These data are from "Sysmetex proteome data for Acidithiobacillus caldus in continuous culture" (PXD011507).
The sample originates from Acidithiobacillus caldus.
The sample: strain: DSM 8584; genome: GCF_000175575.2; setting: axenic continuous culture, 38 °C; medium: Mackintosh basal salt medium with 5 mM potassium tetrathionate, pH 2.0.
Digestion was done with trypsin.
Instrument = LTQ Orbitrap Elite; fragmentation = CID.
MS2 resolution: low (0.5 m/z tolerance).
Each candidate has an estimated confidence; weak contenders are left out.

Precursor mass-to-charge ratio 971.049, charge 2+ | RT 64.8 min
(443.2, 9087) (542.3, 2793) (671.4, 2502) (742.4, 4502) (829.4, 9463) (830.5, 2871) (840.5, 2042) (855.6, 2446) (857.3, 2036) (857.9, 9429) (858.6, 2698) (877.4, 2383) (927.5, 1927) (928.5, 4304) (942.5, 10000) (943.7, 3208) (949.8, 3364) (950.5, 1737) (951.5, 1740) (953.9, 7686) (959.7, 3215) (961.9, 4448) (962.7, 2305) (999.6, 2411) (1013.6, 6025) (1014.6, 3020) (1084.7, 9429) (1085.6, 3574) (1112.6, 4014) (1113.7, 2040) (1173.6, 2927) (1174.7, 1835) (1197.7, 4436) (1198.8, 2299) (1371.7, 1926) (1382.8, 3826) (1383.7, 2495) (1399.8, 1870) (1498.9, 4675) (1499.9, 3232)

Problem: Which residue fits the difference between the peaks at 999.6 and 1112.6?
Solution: The separation is 113.0, consistent with leucine or isoleucine (L/I) at residue mass 113.1.

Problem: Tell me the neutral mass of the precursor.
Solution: 1940.083 Da, i.e. (m/z − 1.00728) × 2.

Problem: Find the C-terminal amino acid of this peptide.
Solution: K, lysine.

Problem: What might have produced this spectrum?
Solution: {"ILFGQGQIAALSAEVPAGAK": "confident, 99%"}

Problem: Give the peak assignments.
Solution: y5 = 443.2; y6 or b5-NH3 = 542.3; y7 = 671.4; y8 = 742.4; y9 = 829.4; y9 isotope = 830.5; b8-NH3 = 840.5; y18 2+ = 857.9; b9 = 928.5; y10 = 942.5; parent-H2O 2+ = 961.9; b10 = 999.6; y11 = 1013.6; y11 isotope = 1014.6; y12 = 1084.7; y12 isotope = 1085.6; b11 = 1112.6; b11 isotope = 1113.7; y13 = 1197.7; y13 isotope = 1198.8; y15 = 1382.8; y15 isotope = 1383.7; b14 = 1399.8; b15 = 1498.9; b15 isotope = 1499.9

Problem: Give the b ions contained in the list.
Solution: b9, b10, b11, b14 and b15.

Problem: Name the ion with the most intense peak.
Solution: The signal at m/z 942.5 corresponds to y10, namely the last 10 residues (LSAEVPAGAK), charge 1+.